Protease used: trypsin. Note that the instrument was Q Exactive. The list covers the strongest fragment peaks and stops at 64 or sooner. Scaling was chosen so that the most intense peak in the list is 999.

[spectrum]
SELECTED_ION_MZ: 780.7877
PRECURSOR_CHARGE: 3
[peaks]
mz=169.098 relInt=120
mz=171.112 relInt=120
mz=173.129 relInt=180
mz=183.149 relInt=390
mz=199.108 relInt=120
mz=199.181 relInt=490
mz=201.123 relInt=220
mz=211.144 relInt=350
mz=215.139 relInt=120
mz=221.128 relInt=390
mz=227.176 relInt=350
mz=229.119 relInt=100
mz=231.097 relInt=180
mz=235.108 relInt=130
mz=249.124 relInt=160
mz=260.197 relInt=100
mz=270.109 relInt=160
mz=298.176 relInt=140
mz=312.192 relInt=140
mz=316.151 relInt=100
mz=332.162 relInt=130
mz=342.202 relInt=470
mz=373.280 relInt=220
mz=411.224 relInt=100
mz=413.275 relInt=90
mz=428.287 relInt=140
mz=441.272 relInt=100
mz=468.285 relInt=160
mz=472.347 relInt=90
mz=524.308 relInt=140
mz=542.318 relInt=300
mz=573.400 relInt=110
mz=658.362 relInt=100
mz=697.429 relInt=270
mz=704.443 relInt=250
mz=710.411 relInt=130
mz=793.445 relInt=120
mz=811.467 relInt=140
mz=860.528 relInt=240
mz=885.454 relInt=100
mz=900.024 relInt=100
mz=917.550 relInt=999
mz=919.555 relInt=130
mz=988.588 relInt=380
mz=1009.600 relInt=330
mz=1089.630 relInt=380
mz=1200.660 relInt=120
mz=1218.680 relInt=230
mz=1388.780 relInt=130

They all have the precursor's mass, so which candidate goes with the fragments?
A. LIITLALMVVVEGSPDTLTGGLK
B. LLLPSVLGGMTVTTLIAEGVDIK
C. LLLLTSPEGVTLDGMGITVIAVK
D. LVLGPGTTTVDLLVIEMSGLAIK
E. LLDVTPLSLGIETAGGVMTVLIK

Option E: LLDVTPLSLGIETAGGVMTVLIK.

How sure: secure
Peak assignments: 171.112 = internal LG | 173.129 = internal VT-CO | 183.149 = internal PL-CO | 199.108 = internal TP | 199.181 = a2 | 201.123 = internal VT | 211.144 = internal PL | 227.176 = b2 | 229.119 = internal LD | 231.097 = internal ET | 260.197 = y2 | 298.176 = internal VTP | 312.192 = internal TPL | 316.151 = internal DVT | 332.162 = internal VMT | 342.202 = b3 | 373.280 = y3 | 413.275 = a4 | 441.272 = b4 | 468.285 = internal PLSLG | 472.347 = y4 | 524.308 = b5-H2O | 542.318 = b5 | 573.400 = y5 | 704.443 = y6 | 860.528 = y8 | 900.024 = y18^2 | 917.550 = y9 | 988.588 = y10 | 1009.600 = b10 | 1089.630 = y11 | 1200.660 = y12-H2O | 1218.680 = y12 | 1388.780 = y14